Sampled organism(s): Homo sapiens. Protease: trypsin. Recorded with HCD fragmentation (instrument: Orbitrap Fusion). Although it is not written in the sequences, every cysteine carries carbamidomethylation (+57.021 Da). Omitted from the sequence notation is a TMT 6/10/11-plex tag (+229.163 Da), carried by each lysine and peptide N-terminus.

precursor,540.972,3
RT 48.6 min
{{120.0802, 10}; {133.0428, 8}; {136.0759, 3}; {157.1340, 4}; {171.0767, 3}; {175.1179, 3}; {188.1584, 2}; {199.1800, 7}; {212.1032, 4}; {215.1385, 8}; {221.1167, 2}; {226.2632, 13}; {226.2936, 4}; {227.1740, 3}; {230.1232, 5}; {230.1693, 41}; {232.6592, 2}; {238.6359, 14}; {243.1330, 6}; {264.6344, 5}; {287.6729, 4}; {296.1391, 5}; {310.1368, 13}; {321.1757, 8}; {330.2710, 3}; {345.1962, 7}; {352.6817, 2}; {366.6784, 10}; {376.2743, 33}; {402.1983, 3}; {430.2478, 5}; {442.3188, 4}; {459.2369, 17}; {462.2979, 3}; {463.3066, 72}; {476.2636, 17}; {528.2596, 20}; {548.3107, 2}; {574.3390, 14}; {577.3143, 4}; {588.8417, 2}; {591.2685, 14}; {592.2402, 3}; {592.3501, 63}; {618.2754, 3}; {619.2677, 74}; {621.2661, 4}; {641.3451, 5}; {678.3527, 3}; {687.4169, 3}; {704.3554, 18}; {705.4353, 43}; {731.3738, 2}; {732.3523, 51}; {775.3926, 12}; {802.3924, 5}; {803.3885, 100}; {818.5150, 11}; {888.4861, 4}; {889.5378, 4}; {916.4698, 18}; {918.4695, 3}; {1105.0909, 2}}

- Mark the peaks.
  376.2743: y1 +K
463.3066: y2 +S
592.3501: y3 +E
705.4353: y4 +L
818.5150: y5 +I
345.1962: b1 +D
459.2369: b2 +N
619.2677: b3 +C
732.3523: b4 +L
803.3885: b5 +A
916.4698: b6 +I
574.3390: y3-H2O
287.6729: y3-H2O 2+
687.4169: y4-H2O
591.2685: a3
704.3554: a4
775.3926: a5
199.1800: int(IL-CO)
215.1385: int(LE-CO)
227.1740: int(IL)
243.1330: int(LE)
133.0428: imm. C(cam)
230.1693: whole tag

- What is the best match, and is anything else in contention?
  DNCLAILESK
Estimated probability: 99%

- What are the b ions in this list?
  b1, b2, b3, b4, b5 and b6.

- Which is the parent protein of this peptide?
  Small kinetochore-associated protein (KNSTRN, Q9Y448), residues 215 to 224.

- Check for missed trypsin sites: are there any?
  It has none.